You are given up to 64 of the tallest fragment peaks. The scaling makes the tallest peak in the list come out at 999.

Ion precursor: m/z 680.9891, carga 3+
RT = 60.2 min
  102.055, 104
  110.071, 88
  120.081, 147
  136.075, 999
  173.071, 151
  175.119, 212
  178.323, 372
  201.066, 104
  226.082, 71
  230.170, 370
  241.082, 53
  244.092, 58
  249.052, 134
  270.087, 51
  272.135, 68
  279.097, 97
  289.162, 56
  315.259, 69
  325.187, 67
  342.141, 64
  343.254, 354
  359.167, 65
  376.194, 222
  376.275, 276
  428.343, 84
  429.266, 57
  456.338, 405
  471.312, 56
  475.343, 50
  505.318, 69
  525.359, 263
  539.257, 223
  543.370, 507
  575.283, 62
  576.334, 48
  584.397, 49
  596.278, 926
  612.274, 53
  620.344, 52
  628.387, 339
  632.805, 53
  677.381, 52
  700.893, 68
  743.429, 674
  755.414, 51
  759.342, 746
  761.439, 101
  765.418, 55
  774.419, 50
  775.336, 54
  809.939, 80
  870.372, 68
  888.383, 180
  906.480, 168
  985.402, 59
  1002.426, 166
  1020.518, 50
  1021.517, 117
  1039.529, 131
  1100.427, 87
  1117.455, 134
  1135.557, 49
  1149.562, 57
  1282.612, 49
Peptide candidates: {"[TMT6plex]-LISW[Dioxidation]YDNEYGYSNR": "90%"}
Chemical formula: C89[13C]4H130N21[15N]O30
Mass error: +1.3 ppm
Cleavages seen: 13 of 13
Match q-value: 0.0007
Stretches of unproven order: none
Marked peaks:
  102.055, 104 = imm. E
  110.071, 88 = none
  120.081, 147 = none
  136.075, 999 = imm. Y
  173.071, 151 = none
  175.119, 212 = y1
  178.323, 372 = none
  201.066, 104 = none
  226.082, 71 = internal-NE-H2O
  230.170, 370 = tag ion
  241.082, 53 = none
  244.092, 58 = internal-NE
  249.052, 134 = none
  270.087, 51 = none
  272.135, 68 = y2-NH3
  279.097, 97 = internal-YD
  289.162, 56 = y2
  315.259, 69 = a1
  325.187, 67 = none
  342.141, 64 = none
  343.254, 354 = b1
  359.167, 65 = y3-NH3
  376.194, 222 = y3
  376.275, 276 = none
  428.343, 84 = a2
  429.266, 57 = none
  456.338, 405 = b2
  471.312, 56 = none
  475.343, 50 = none
  505.318, 69 = none
  525.359, 263 = b3-H2O
  539.257, 223 = y4
  543.370, 507 = b3
  575.283, 62 = none
  576.334, 48 = none
  584.397, 49 = none
  596.278, 926 = y5
  612.274, 53 = none
  620.344, 52 = none
  628.387, 339 = none
  632.805, 53 = none
  677.381, 52 = none
  700.893, 68 = none
  743.429, 674 = b4-H2O
  755.414, 51 = none
  759.342, 746 = y6
  761.439, 101 = b4
  765.418, 55 = none
  774.419, 50 = none
  775.336, 54 = none
  809.939, 80 = none
  870.372, 68 = y7-H2O
  888.383, 180 = y7
  906.480, 168 = none
  985.402, 59 = y8-NH3
  1002.426, 166 = y8
  1020.518, 50 = none
  1021.517, 117 = b6-H2O
  1039.529, 131 = b6
  1100.427, 87 = y9-NH3
  1117.455, 134 = y9
  1135.557, 49 = b7-H2O
  1149.562, 57 = none
  1282.612, 49 = b8

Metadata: Origin (species): Mus musculus. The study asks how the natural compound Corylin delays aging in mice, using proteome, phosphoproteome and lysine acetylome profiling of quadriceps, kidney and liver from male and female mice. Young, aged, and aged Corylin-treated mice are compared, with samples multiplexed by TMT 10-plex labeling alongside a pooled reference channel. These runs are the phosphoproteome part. Sample conditions: strain: C57BL/6J; material: quadriceps muscle; extract: TiO2 phosphopeptide enrichment (acetyl-lysine flow-through); sex: female; mixed groups: young, aged, aged + Corylin, pooled reference. Protein digestion was performed with trypsin. MS used: Orbitrap Fusion Lumos.